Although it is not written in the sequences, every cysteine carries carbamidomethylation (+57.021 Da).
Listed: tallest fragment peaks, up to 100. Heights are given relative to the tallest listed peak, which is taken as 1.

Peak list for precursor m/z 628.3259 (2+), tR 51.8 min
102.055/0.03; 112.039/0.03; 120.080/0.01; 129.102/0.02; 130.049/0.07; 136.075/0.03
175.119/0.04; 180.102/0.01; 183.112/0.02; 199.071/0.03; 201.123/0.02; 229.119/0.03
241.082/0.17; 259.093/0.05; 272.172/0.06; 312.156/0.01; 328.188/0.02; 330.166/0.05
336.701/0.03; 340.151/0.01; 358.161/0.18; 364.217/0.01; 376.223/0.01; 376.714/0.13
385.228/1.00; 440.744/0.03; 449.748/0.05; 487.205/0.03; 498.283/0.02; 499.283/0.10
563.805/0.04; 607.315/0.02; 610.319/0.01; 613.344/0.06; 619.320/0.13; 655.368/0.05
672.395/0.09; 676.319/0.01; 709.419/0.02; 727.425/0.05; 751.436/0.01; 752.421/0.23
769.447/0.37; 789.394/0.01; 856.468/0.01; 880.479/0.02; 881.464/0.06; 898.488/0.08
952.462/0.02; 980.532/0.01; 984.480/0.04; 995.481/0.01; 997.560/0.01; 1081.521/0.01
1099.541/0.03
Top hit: [+42.0106]-SEVEPPFRPR, 99%
Calculated monoisotopic mass: 1254.6357 Da; Precursor error: +1.2 ppm; Backbone bonds with an ion: 7 of 9; Measured neutral mass: 1254.637 Da; Residues whose order the peaks leave open: P6-R8
Peak assignments:
mz,ion
175.119,y1
272.172,y2
672.395,y5
336.701,y5(2+)
769.447,y6
385.228,y6(2+)
898.488,y7
449.748,y7(2+)
997.560,y8
499.283,y8(2+)
563.805,y9(2+)
130.049,b1
259.093,b2
358.161,b3
487.205,b4
984.480,b8
655.368,y5-NH3
328.188,y5-NH3(2+)
752.421,y6-NH3
376.714,y6-NH3(2+)
880.479,y7-H2O
881.464,y7-NH3
440.744,y7-H2O(2+)
980.532,y8-NH3
241.082,b2-H2O
340.151,b3-H2O
102.055,a1
330.166,a3
619.320,precursor-H2O(2+)
201.123,int(EV-CO)
229.119,int(EV)
498.283,int(PPFR)
120.080,imm. F

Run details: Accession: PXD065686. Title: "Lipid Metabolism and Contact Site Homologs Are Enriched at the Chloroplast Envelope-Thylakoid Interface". Source organism: Lathyrus oleraceus. Conditions of this sample: material: chloroplast membrane fraction; extract: sucrose gradient membrane fraction, in-gel tryptic digest. The digestion used trypsin. Acquisition instrument: Orbitrap Eclipse.